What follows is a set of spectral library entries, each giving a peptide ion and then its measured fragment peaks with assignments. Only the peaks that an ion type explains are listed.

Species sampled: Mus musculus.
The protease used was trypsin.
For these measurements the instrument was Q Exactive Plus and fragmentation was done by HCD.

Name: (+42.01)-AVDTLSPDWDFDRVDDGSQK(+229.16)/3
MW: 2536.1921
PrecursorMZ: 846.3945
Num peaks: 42
120.080 21 imm. F
159.091 34 imm. W
185.091 8 int. SP
185.128 7 a2
187.143 14 int. TL-CO
189.086 14 int. DT-CO
195.112 7 b2-H2O
199.070 12 int. DT-H2O
201.122 13 int. LS
213.086 19 int. PD
213.122 70 b2
215.102 68 int. VD
215.138 9 int. TL
217.081 28 int. DT
230.169 100 tag ion
284.158 8 int. TLS-H2O
298.138 91 int. VDT-H2O
300.117 8 int. SPD
302.170 11 int. TLS
316.149 20 int. VDT
328.149 48 b3
376.274 67 y1
401.201 7 a4
411.185 84 b4-H2O
429.196 39 b4
504.333 13 y2
514.190 8 int. PDWD
524.268 21 b5-H2O
567.306 24 y8²⁺
591.364 13 y3
648.385 72 y4
698.353 34 y10²⁺
755.864 10 y11²⁺
763.411 23 y5
848.905 38 y12²⁺
849.407 46 y12²⁺ iso1
878.438 17 y6
906.416 7 y13²⁺
906.920 10 y13²⁺ iso1
954.943 51 y14²⁺
998.460 40 y15²⁺
1055.002 9 y16²⁺
Chance of being right: 0.90

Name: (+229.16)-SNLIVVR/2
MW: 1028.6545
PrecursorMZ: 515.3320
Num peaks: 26
112.087 5 imm. R-NH3
157.108 2 y1-H2O
158.092 21 y1-NH3
171.149 5 int. VV-CO
175.118 100 y1
199.143 4 int. VV
213.159 2 int. IV
228.133 4 int. NL
230.169 67 tag ion
257.160 17 y2-NH3
274.186 6 y2
289.206 8 a1
317.201 23 b1
341.217 6 int. NLI
356.228 7 y3-NH3
373.254 8 y3
431.243 33 b2
486.338 2 y4
506.328 4 prec-H2O²⁺
506.822 4 prec-NH3²⁺
544.327 86 b3
599.420 2 y5
629.417 7 a4
657.410 69 b4
713.466 8 y6
756.479 35 b5
Chance of being right: 0.99

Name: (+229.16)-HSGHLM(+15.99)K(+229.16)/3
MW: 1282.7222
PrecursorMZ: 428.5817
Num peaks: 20
110.072 100 imm. H
230.170 99 tag ion
247.139 3 b3-H2O²⁺
324.674 48 b4²⁺
339.234 8 a1
367.231 18 b1
376.276 31 y1
381.217 9 b5²⁺
407.248 14 prec-CH4SO³⁺
454.261 19 b2
459.312 97 y2-CH4SO
483.285 4 a3
493.271 11 b3-H2O
505.300 3 y2-H2O
511.283 56 b3
523.313 17 y2
572.397 34 y3-CH4SO
620.346 17 a4
636.395 3 y3
648.340 27 b4
Chance of being right: 0.99

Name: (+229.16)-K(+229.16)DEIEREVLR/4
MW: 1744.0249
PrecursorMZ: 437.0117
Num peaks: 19
102.055 37 imm. E
112.087 17 imm. R-NH3
158.092 19 y1-NH3
175.118 100 y1
230.169 89 tag ion
288.202 16 y2
336.710 30 y5²⁺
351.730 63 b2²⁺
387.270 15 y3
410.579 18 b6³⁺
416.249 76 b3²⁺
453.593 24 b7³⁺
457.773 24 y7²⁺
486.616 20 b8³⁺
516.313 31 y4
522.294 35 y8²⁺
537.315 28 b5²⁺
579.806 11 y9²⁺
784.429 12 y6-NH3
Chance of being right: 0.99